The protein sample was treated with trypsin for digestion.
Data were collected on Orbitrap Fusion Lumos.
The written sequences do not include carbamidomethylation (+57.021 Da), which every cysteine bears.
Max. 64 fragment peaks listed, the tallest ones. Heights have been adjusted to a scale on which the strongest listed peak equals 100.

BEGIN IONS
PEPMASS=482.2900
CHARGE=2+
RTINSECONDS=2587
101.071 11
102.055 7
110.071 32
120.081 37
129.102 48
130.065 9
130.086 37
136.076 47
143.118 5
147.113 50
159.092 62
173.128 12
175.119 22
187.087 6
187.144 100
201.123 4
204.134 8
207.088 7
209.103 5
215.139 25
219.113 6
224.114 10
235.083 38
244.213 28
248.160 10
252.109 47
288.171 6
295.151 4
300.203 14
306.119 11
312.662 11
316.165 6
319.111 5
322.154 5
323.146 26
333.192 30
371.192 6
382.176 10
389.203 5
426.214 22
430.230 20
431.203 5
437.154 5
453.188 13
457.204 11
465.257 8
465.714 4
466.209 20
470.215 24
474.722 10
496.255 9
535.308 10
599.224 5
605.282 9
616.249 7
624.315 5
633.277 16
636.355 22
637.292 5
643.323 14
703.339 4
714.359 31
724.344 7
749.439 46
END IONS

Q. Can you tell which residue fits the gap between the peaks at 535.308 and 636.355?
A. Measured gap 101.047 versus residue mass 101.048: a match to threonine (T).

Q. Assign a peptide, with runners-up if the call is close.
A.
  TIITSSITK [almost certain]

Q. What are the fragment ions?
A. y1-H2O+ (129.10) | y1-NH3+ (130.09) | y1+ (147.11) | a2+ (187.14) | b2+ (215.14) | y2+ (248.16) | int(ITSS) (389.20) | y5+ (535.31) | y6+ (636.36) | y7+ (749.44)

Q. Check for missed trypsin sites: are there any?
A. No site was missed.

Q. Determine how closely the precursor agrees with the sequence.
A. With a calculated m/z of 482.2897, the error comes to +0.7 ppm.

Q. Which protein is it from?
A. Long chain 3-ketoacyl-CoA thiolase (EHI_074170, C4M306), residues 41 to 49.

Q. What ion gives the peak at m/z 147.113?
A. m/z 147.113, ion y1+, the last residue (K), charge 1+.